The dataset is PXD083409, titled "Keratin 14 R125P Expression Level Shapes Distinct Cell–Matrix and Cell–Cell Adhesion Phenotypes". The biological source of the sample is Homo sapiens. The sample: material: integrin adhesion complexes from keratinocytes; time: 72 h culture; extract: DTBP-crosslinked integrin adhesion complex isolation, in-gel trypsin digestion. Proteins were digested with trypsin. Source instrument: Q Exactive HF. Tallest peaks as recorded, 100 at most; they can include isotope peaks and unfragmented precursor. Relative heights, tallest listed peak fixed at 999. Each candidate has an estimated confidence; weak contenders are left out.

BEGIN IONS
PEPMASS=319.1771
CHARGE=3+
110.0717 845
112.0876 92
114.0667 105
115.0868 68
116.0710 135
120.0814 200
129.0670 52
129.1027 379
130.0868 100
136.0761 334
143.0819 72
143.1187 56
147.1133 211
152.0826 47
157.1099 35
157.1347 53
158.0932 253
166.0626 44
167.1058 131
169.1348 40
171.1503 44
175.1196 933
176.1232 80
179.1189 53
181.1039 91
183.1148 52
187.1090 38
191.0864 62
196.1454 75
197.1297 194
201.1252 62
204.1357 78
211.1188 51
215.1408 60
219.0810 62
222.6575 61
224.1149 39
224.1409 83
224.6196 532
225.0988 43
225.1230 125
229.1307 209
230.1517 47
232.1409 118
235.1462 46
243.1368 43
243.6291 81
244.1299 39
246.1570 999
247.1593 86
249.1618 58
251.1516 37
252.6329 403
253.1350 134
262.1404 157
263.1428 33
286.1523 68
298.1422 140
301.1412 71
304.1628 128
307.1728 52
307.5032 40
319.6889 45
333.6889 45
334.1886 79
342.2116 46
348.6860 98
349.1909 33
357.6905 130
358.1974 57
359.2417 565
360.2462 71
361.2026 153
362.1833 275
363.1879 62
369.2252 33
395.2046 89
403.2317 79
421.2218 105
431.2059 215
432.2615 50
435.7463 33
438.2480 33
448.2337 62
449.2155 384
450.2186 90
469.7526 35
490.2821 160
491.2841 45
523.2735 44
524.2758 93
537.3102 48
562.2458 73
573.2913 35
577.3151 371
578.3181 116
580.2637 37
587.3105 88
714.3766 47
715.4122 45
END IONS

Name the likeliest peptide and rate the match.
{"QIHSMIAR": 0.99}

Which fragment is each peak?
y2+ = 246.1570 | y1+ = 175.1196 | imm. H = 110.0717 | y3+ = 359.2417 | b4-H2O++ = 224.6196 | b4-NH3+ = 449.2155 | y5+ = 577.3151 | b3-NH3+ = 362.1833 | y1-NH3+ = 158.0932 | y2-NH3+ = 229.1307 | y4+ = 490.2821 | b3-H2O+ = 361.2026 | y6++ = 357.6905 | b4-H2O++ iso1 = 225.1230 | y5+ iso1 = 578.3181 | y6-H2O++ = 348.6860 | imm. R-NH3 = 112.0876 | b3-H2O++ = 181.1039 | b4-NH3+ iso1 = 450.2186 | y2+ iso1 = 247.1593 | b2-H2O+ = 224.1409 | y1+ iso1 = 176.1232 | y3+ iso1 = 360.2462 | b3-NH3+ iso1 = 363.1879 | b4-H2O+ = 448.2337 | int SM = 219.0810 | int SM-CO = 191.0864 | y6+ = 714.3766 | y3-NH3+ = 342.2116 | y4+ iso1 = 491.2841 | int HS = 225.0988 | int IH = 251.1516 | y1-H2O+ = 157.1099 | y6-H2O++ iso1 = 349.1909

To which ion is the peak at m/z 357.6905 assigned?
The peak at m/z 357.6905 is the ion y6++, which here means the last 6 residues (HSMIAR), charge 2+.

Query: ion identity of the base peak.
The ion observed at m/z 246.1570 is y2+. It represents the last 2 residues (AR), charge 1+.